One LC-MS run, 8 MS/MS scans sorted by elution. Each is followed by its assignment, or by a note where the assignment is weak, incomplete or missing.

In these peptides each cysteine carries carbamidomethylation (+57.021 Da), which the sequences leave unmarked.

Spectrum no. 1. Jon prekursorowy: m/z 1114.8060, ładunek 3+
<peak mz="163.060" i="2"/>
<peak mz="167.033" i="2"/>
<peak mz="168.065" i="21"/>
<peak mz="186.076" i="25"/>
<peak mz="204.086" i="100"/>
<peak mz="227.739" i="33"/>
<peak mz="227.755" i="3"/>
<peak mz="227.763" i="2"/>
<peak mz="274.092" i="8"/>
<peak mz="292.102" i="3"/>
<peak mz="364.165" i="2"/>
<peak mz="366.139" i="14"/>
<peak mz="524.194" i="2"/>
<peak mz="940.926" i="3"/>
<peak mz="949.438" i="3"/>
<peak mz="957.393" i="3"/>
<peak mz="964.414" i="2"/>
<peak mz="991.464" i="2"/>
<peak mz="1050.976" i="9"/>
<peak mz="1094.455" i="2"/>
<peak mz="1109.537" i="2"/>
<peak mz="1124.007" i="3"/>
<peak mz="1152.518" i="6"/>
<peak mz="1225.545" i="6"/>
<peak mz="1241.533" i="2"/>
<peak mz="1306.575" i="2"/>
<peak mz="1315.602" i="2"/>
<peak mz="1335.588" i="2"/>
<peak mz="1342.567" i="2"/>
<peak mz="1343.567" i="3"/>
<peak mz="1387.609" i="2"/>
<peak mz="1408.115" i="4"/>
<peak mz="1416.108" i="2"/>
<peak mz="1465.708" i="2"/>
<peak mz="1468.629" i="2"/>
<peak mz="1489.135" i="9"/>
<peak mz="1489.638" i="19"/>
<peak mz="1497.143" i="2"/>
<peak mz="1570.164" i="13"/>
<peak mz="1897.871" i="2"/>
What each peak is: 364.17: y3, 524.19: y4, 957.39: y8, 1094.46: y9, 1241.53: y10, 1342.57: y11, 168.07: ox HexNAc-2H2O, 186.08: ox HexNAc-H2O, 204.09: ox HexNAc, 366.14: ox HexHexNAc, 949.44: Y0(2+), 1050.98: Y1(2+), 1124.01: Y1+Fuc(2+), 1152.52: Y2(2+), 1225.55: Y2+Fuc(2+), 1897.87: Y0, 1343.57: y11 M+1
Hits:
1) GNGTLITFHSAFQCCGK with an N-glycan of about 1445 Da, composition not settled, 0.90

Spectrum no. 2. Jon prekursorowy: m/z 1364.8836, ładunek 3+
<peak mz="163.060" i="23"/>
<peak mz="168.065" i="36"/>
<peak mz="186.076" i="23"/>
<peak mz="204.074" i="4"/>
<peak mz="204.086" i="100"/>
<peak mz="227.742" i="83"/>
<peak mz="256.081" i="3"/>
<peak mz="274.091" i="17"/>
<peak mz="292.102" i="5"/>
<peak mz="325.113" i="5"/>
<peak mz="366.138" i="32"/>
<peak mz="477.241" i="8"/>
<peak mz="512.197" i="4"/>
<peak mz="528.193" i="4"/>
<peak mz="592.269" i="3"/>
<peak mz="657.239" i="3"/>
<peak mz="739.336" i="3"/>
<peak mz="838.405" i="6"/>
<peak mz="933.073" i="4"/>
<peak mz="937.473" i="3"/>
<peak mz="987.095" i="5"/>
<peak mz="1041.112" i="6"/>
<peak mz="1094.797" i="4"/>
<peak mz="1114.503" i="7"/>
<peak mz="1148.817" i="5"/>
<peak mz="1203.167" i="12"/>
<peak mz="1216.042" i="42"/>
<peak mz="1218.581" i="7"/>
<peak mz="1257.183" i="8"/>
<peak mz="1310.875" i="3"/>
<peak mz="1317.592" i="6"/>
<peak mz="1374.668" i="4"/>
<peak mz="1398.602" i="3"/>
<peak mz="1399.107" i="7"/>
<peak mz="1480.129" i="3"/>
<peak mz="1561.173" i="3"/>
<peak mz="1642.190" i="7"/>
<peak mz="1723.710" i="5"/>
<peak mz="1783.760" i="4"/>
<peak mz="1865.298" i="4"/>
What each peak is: 477.24: y5, 592.27: y6, 739.34: y7, 838.41: y8, 937.47: y9, 1218.58: y12, 1374.67: y14, 168.07: ox HexNAc-2H2O, 186.08: ox HexNAc-H2O, 204.09: ox HexNAc, 366.14: ox HexHexNAc, 528.19: ox Hex2HexNAc, 1114.50: Y0(2+), 1216.04: Y1(2+), 1317.59: Y2(2+), 1398.60: Y3(2+), 1399.11: Y3(2+) M+1
Hits:
1) AMNSSSFEGVSGHVVFDASGSR with an N-glycan of about 1865 Da, composition not settled, 0.90

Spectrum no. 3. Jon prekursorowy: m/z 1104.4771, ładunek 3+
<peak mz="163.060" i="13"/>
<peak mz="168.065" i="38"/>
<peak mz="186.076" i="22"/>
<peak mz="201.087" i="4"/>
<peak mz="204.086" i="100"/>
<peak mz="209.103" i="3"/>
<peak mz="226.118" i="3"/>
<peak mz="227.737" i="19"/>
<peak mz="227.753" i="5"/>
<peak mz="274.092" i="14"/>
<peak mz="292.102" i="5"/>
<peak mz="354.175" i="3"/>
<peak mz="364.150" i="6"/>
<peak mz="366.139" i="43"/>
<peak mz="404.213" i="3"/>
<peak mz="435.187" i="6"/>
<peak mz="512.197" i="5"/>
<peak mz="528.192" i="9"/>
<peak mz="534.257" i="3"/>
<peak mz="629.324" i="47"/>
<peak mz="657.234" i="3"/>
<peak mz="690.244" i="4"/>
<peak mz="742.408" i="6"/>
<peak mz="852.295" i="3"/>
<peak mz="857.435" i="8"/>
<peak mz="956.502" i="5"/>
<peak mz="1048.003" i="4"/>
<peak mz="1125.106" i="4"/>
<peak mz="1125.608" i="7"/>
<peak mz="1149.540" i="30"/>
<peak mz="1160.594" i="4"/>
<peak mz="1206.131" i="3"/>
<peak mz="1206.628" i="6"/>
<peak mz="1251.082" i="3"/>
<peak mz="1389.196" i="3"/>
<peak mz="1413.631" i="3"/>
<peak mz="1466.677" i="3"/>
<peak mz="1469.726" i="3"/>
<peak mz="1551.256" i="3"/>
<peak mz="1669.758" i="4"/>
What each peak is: 404.21: y3, 629.32: y5, 742.41: y6, 857.44: y7, 956.50: y8, 1160.59: y10, 201.09: b2, 364.15: b3, 435.19: b4, 534.26: b5, 1466.68: b14, 168.07: ox HexNAc-2H2O, 186.08: ox HexNAc-H2O, 204.09: ox HexNAc, 366.14: ox HexHexNAc, 528.19: ox Hex2HexNAc, 1048.00: Y0(2+), 1149.54: Y1(2+), 1251.08: Y2(2+), 226.12: PQ internal, 354.18: PQQ internal
Hits:
1) AEYAVANDTGFVDIPQQEK, glycosylated (about 1216 Da of glycan, composition uncertain), 0.90

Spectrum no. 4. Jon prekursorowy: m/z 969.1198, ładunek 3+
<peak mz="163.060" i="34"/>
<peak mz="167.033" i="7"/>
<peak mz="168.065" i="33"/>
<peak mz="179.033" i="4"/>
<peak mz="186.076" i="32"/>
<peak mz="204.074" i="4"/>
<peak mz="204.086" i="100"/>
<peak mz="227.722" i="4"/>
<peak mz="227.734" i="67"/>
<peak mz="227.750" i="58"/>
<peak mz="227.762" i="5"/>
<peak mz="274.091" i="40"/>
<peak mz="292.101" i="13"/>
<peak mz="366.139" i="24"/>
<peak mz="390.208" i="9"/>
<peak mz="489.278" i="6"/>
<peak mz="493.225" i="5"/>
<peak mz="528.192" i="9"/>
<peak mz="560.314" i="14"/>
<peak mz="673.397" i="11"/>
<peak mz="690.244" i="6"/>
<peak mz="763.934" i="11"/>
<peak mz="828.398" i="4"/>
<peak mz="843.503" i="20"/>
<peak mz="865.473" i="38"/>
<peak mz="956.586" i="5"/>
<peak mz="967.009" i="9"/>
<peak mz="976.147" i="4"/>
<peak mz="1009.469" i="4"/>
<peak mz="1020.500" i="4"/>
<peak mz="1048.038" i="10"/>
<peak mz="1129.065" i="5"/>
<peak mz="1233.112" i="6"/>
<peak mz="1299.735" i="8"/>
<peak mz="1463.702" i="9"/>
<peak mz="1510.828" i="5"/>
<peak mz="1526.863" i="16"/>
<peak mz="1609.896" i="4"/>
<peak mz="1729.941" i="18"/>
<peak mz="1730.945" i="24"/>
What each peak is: 390.21: y3, 489.28: y4, 560.31: y5, 673.40: y6, 843.50: y8, 956.59: y9, 1299.74: y12, 168.07: ox HexNAc-2H2O, 186.08: ox HexNAc-H2O, 204.09: ox HexNAc, 366.14: ox HexHexNAc, 528.19: ox Hex2HexNAc, 763.93: Y0(2+), 865.47: Y1(2+), 967.01: Y2(2+), 1048.04: Y3(2+), 1129.07: Y4(2+), 1526.86: Y0, 1729.94: Y1, 1730.95: Y1 M+1
Hits:
1) NLTNQLGLLAVNTR plus an N-glycan near 1378 Da; its composition is open, 0.90

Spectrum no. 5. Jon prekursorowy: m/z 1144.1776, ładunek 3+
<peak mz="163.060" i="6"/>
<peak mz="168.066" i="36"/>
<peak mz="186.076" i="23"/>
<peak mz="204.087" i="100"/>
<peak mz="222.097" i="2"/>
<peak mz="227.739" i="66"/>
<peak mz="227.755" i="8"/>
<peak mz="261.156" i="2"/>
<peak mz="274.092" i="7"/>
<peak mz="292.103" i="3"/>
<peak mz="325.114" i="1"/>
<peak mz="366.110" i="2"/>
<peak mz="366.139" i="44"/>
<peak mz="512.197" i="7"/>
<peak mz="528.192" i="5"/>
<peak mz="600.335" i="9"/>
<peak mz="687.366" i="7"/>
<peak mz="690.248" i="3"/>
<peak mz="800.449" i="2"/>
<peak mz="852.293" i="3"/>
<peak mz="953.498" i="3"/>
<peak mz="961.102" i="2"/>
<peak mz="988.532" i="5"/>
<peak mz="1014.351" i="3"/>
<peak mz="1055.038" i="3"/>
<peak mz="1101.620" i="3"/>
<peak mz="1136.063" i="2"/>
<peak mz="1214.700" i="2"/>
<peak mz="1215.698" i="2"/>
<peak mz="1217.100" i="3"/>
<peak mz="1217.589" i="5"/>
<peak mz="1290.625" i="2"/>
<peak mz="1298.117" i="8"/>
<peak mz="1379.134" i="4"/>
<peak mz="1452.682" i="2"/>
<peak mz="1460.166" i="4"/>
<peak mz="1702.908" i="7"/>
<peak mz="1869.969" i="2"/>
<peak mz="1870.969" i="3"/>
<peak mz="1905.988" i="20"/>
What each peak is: 261.16: y3, 600.34: y6, 687.37: y7, 800.45: y8, 988.53: y10, 1101.62: y11, 1214.70: y12, 168.07: ox HexNAc-2H2O, 186.08: ox HexNAc-H2O, 204.09: ox HexNAc, 366.14: ox HexHexNAc, 512.20: ox HexHexNAcFuc, 528.19: ox Hex2HexNAc, 953.50: Y1(2+), 1055.04: Y2(2+), 1136.06: Y3(2+), 1217.10: Y4(2+), 1298.12: Y5(2+), 1702.91: Y0, 1905.99: Y1, 1215.70: y12 M+1
Hits:
1) NCTLLLSTLSPELGGK carrying about 1728 Da of N-glycan of unsettled composition, 0.90

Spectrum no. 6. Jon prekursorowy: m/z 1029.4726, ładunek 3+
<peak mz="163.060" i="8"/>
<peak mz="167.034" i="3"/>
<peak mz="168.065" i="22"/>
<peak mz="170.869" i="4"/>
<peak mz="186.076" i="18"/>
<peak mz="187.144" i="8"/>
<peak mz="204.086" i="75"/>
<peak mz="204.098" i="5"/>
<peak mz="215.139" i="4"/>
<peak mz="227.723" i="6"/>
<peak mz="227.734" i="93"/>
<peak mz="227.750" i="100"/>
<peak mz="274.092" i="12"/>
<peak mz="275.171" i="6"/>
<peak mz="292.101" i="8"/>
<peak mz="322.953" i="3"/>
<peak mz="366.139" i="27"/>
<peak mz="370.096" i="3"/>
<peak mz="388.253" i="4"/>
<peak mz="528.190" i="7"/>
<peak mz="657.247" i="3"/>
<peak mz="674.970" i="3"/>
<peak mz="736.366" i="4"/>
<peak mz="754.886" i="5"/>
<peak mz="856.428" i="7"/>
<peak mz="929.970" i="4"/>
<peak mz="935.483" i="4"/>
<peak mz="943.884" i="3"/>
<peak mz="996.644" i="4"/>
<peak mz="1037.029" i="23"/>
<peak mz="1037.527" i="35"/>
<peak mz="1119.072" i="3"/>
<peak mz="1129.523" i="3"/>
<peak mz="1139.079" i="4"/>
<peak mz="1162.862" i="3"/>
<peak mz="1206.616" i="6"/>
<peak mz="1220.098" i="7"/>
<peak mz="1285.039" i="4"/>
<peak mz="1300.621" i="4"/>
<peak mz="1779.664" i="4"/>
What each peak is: 275.17: y3, 388.25: y4, 754.89: y14(2+), 215.14: b2, 736.37: b6, 187.14: a2, 168.07: ox HexNAc-2H2O, 186.08: ox HexNAc-H2O, 204.09: ox HexNAc, 366.14: ox HexHexNAc, 528.19: ox Hex2HexNAc, 935.48: Y0(2+), 1037.03: Y1(2+), 1300.62: Y4(2+), 1037.53: Y1(2+) M+1
Hits:
1) TLFPNYFNGSEIVIAGK, glycosylated (about 1216 Da of glycan, composition uncertain), 0.90

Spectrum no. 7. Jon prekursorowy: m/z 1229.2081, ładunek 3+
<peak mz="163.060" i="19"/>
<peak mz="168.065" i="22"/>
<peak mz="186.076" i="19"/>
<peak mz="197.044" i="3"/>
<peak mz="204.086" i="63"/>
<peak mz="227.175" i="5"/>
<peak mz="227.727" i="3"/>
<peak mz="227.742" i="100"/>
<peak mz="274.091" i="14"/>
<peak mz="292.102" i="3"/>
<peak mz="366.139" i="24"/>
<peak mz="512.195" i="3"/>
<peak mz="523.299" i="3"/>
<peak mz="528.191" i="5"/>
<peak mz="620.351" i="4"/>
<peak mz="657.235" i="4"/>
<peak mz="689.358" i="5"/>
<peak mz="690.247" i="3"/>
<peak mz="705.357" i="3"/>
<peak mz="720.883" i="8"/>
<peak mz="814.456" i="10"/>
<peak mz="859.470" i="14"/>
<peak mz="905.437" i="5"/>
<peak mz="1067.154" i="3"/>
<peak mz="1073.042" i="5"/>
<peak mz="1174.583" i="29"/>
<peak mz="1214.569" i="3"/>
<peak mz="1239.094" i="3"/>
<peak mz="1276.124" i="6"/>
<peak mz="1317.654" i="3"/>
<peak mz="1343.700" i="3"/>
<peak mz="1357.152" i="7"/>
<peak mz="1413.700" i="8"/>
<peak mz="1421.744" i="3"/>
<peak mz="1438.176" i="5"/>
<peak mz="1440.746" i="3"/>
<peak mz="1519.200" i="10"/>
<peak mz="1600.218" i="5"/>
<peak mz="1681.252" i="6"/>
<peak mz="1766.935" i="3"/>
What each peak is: nothing assigned
Hits: none found

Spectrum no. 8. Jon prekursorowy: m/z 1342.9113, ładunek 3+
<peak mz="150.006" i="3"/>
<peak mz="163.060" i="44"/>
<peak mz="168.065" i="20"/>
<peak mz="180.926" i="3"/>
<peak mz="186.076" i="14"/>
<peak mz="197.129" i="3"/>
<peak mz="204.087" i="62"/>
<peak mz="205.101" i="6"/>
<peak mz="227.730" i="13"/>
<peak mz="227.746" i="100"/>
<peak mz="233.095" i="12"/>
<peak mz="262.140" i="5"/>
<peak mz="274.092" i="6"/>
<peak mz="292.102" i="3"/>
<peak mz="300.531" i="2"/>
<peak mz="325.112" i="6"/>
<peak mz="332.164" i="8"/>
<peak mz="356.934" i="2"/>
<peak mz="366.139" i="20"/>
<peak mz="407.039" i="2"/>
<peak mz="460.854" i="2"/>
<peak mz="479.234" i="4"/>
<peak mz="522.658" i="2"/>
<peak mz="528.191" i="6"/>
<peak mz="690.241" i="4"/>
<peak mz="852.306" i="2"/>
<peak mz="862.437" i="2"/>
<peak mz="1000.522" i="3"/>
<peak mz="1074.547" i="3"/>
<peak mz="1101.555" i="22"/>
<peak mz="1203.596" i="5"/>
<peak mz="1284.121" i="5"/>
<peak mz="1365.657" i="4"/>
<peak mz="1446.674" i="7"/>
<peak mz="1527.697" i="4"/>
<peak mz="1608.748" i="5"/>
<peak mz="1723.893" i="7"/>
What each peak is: 262.14: y2, 233.10: b2, 332.16: b3, 479.23: b4, 205.10: a2, 168.07: ox HexNAc-2H2O, 186.08: ox HexNAc-H2O, 204.09: ox HexNAc, 366.14: ox HexHexNAc, 528.19: ox Hex2HexNAc, 1101.56: Y1(2+), 1284.12: Y3(2+), 197.13: PV internal
Hits:
1) TMVFPVMYLNESVLIDK, glycosylated (about 2027 Da of glycan, composition uncertain), taking the precursor as the M+1 isotope peak, 0.90

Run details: Proteins were subjected to digestion with trypsin. Precursors were fragmented using HCD.